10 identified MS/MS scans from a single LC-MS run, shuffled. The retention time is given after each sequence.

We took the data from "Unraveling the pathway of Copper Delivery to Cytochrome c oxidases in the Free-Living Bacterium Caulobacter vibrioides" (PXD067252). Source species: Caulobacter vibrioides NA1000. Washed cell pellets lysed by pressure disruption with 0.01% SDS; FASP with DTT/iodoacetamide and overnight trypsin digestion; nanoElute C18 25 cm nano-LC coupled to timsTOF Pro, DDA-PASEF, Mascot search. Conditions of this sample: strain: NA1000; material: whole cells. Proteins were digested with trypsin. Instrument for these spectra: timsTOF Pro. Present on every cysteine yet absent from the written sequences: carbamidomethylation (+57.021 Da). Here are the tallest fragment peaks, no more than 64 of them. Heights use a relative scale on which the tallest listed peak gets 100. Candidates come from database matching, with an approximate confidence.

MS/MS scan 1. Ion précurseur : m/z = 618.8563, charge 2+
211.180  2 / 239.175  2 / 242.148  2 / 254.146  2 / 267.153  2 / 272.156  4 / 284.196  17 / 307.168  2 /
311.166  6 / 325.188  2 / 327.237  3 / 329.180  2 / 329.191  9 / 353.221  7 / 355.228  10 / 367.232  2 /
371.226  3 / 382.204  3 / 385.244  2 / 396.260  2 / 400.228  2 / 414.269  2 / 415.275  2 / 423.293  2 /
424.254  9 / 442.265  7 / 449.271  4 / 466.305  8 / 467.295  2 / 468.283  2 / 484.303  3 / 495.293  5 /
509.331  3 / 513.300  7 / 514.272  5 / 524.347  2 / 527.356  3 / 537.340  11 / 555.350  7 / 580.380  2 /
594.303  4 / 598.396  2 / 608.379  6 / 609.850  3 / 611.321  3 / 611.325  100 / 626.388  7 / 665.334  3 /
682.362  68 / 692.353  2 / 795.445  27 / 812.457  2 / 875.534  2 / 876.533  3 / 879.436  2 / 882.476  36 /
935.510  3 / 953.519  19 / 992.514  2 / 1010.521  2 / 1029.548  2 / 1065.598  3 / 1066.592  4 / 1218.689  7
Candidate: GLLASLAPNAPGR - 0.99
Fragment ions:
284.196,b3
329.191,y3
385.244,internal LLAS
400.228,y4
414.269,a5
424.254,b5-H2O
442.265,b5
514.272,y5
527.356,a6
537.340,b6-H2O
555.350,b6
594.303,y6-NH3
608.379,b7-H2O
609.850,prec-H2O 2+
611.325,y6
626.388,b7
665.334,y7-NH3
682.362,y7
795.445,y8
882.476,y9
935.510,y10-H2O
953.519,y10
1066.592,y11
RT (min): 36.8

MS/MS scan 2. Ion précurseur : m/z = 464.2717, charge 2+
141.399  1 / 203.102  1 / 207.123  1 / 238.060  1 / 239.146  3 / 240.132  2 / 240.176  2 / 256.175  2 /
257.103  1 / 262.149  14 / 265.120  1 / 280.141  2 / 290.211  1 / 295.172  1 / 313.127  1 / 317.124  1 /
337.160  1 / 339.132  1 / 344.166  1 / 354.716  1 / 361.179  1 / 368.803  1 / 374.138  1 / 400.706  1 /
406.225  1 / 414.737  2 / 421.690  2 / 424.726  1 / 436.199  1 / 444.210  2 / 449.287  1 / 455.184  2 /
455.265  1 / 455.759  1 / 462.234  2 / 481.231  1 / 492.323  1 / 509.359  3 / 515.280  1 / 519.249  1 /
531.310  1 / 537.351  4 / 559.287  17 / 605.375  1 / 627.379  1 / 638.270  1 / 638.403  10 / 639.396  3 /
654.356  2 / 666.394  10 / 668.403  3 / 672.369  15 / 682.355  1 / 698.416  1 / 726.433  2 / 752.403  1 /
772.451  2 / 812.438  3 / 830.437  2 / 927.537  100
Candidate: VRLPAESR - 0.99
Fragment ions:
239.146,b2-NH3
256.175,b2
262.149,y2
280.141,y5 2+
406.225,y7-NH3 2+
414.737,y7 2+
449.287,b4-NH3
455.265,prec-H2O 2+
455.759,prec-NH3 2+
462.234,y4
509.359,a5
537.351,b5
559.287,y5
638.403,a6
654.356,y6-H2O
666.394,b6
672.369,y6
927.537,prec
RT (min): 18.0

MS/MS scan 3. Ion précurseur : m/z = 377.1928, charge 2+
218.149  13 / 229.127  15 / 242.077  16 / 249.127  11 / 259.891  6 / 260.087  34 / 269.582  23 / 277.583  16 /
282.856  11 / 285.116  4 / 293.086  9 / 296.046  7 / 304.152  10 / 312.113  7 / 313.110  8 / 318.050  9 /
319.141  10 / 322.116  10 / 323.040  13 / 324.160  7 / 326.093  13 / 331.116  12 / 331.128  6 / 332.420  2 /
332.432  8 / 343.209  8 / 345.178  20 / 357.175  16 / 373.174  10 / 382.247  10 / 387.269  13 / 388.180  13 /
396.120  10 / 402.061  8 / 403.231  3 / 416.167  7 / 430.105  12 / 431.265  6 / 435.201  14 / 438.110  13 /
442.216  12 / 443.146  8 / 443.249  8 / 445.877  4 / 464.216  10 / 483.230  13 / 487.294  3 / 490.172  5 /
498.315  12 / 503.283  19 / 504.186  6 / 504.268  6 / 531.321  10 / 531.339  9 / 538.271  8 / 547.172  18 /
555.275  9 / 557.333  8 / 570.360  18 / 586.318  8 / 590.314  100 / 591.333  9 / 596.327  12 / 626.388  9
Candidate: YSGDLAK - 0.90
Fragment ions:
218.149,y2
503.283,y5
590.314,y6
RT (min): 14.8

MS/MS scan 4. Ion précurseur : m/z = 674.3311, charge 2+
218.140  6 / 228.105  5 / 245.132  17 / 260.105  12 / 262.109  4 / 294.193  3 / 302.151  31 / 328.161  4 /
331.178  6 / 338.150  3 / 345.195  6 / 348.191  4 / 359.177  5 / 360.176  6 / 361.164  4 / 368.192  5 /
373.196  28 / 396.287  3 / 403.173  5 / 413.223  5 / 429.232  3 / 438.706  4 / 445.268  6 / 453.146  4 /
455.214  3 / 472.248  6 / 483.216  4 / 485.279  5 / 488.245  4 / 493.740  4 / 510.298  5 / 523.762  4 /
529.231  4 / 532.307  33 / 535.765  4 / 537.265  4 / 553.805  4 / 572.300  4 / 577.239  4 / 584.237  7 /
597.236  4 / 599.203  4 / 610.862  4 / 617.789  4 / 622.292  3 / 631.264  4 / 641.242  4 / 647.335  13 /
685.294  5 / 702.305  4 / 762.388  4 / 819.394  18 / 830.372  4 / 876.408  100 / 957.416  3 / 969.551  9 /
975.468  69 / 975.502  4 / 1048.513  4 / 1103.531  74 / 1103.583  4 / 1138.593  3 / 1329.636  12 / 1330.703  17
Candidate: LMGAVGGDDSGAGLK - 0.99
Fragment ions:
245.132,b2
260.105,internal MGA
302.151,b3
345.195,a4
359.177,internal MGAV
373.196,b4
438.706,y10 2+
445.268,y5
488.245,y11 2+
523.762,y12 2+
532.307,y6
617.789,y14 2+
647.335,y7
819.394,y9
876.408,y10
975.468,y11
1103.531,y13
RT (min): 27.7

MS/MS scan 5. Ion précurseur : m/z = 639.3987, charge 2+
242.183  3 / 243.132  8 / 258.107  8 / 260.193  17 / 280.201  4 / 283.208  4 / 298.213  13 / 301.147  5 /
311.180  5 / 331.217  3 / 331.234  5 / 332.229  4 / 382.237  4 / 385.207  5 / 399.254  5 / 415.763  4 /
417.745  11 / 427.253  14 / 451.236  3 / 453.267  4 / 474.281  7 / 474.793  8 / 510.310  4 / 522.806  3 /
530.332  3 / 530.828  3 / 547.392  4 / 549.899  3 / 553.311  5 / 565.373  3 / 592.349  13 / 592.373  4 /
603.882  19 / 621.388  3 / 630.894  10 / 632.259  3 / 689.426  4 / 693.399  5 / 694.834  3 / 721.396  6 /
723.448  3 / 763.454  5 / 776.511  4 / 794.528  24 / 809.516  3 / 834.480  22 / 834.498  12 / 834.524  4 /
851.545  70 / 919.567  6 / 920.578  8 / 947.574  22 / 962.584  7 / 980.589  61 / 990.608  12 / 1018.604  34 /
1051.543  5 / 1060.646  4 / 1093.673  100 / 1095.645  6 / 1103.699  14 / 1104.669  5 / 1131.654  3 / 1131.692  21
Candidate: ALLEGPRPIALK - 0.99
Fragment ions:
243.132,internal LE
260.193,y2
280.201,b3-H2O
298.213,b3
311.180,internal GPR
331.234,y3
417.745,b8 2+
427.253,b4
474.281,b9 2+
603.882,y11 2+
630.894,prec-NH3 2+
794.528,y7
834.480,b8
834.524,y8-NH3
851.545,y8
919.567,a9
947.574,b9
962.584,y9-H2O
980.589,y9
990.608,a10
1018.604,b10
1093.673,y10
1103.699,a11
1131.692,b11
RT (min): 33.9

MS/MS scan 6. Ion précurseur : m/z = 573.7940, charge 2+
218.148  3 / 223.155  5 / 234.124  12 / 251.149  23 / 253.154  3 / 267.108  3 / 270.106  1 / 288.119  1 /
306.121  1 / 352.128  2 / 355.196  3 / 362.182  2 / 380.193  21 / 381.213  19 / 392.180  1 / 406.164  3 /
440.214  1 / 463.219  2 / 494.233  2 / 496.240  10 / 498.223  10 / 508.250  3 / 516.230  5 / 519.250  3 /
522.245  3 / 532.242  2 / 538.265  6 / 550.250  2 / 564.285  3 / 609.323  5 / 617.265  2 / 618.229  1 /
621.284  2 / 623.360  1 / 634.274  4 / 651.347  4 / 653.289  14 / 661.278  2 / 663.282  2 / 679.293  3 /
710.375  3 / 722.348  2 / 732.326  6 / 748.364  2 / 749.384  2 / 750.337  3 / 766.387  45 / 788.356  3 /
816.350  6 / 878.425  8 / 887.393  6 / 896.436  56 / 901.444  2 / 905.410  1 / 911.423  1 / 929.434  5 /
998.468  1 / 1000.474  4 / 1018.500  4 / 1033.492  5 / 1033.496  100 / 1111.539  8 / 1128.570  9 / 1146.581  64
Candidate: LHEGTLDYAK - 0.99
Fragment ions:
218.148,y2
223.155,a2
251.149,b2
267.108,internal HE
288.119,internal EGT
362.182,b3-H2O
380.193,b3
381.213,y3
392.180,internal LDY
440.214,y8-NH3 2+
463.219,internal LDYA
496.240,y4
508.250,y9-H2O 2+
538.265,b5
609.323,y5
651.347,b6
710.375,y6
748.364,b7-H2O
749.384,y7-H2O
878.425,y8-H2O
896.436,y8
901.444,a8
911.423,b8-H2O
929.434,b8
1000.474,b9
1033.496,y9
1146.581,prec
RT (min): 20.1

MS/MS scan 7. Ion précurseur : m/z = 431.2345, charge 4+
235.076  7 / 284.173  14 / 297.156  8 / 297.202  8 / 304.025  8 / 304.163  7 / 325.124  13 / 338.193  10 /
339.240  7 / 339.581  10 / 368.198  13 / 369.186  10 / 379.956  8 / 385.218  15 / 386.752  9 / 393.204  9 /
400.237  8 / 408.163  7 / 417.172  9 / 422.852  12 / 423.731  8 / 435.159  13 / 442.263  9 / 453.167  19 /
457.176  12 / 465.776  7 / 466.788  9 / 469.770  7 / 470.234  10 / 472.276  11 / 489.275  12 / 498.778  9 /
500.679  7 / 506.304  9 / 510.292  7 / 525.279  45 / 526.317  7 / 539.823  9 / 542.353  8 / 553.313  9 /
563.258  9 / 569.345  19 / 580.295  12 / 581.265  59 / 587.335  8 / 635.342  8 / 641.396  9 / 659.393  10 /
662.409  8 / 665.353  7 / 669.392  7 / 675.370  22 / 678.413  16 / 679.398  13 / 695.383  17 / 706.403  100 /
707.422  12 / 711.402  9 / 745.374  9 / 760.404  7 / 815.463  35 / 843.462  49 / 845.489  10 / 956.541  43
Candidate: RLDLAHHLPAQADHK - 0.99
Fragment ions:
284.173,y2
297.156,internal PAQ
368.198,b3-NH3
385.218,b3
469.770,b8-H2O 2+
470.234,y4
569.345,b5
581.265,y5-NH3
706.403,b6
815.463,a7
843.462,b7
956.541,b8
RT (min): 24.3

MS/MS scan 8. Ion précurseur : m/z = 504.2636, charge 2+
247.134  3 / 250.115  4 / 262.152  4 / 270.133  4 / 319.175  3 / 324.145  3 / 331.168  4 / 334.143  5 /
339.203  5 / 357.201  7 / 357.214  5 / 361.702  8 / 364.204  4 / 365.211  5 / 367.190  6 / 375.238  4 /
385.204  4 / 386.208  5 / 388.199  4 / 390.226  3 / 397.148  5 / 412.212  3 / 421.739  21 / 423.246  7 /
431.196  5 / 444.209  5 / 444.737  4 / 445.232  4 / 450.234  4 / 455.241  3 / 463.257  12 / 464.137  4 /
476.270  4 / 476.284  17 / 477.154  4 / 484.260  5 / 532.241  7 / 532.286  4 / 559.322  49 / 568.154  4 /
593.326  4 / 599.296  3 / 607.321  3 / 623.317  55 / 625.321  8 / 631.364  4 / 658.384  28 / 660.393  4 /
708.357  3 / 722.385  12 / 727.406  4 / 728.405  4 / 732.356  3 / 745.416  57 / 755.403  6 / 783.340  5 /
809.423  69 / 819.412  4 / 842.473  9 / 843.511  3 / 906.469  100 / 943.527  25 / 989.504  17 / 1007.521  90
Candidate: TPSVM(+15.99)TLSR - 0.99
Fragment ions:
262.152,y2
334.143,internal SVM(+15.99)
357.214,a4
361.702,y6 2+
367.190,b4-H2O
375.238,y3
385.204,b4
431.196,internal PSVM(+15.99)
444.737,y8-H2O 2+
445.232,y8-NH3 2+
476.284,y4
532.241,b5
559.322,y5-CH4SO
623.317,y5
658.384,y6-CH4SO
722.385,y6
745.416,y7-CH4SO
809.423,y7
842.473,y8-CH4SO
906.469,y8
1007.521,prec
RT (min): 22.1

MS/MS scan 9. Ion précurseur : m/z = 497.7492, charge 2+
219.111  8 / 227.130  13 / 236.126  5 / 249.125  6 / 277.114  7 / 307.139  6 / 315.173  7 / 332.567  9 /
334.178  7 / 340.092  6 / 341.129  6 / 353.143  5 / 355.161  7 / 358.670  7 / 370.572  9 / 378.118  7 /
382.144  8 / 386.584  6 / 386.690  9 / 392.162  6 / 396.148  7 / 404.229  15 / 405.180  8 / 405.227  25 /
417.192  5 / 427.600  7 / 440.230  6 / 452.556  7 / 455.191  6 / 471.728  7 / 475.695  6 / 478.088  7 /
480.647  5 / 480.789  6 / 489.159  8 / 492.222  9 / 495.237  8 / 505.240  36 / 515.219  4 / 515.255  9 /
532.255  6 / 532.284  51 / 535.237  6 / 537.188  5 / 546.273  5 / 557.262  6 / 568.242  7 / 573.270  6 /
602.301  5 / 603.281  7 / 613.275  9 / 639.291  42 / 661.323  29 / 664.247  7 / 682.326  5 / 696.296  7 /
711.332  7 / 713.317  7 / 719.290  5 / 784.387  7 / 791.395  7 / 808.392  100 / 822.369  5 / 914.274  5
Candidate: SVFEQASAR - 0.99
Fragment ions:
315.173,y3-H2O
334.178,b3
404.229,y4
405.180,internal FEQ
515.255,y5-NH3
532.284,y5
573.270,b5-H2O
661.323,y6
808.392,y7
RT (min): 21.3

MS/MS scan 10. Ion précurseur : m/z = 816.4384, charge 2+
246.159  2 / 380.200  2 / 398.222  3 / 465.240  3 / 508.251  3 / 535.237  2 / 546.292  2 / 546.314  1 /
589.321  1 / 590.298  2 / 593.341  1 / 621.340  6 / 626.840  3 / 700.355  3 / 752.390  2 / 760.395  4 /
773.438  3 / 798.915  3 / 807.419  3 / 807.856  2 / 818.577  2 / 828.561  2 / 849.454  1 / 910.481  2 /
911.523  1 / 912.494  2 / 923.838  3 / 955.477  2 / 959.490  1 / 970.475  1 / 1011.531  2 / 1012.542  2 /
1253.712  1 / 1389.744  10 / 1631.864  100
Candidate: LEHQLTHQVAAASAR - 0.99
Fragment ions:
246.159,y2
380.200,b3
508.251,b4
546.292,y6
593.341,a5
621.340,b5
626.840,y12 2+
773.438,y8
807.419,prec-H2O 2+
910.481,y9
970.475,b8-NH3
1011.531,y10
1012.542,y10 iso1
1389.744,y13
1631.864,prec
RT (min): 18.6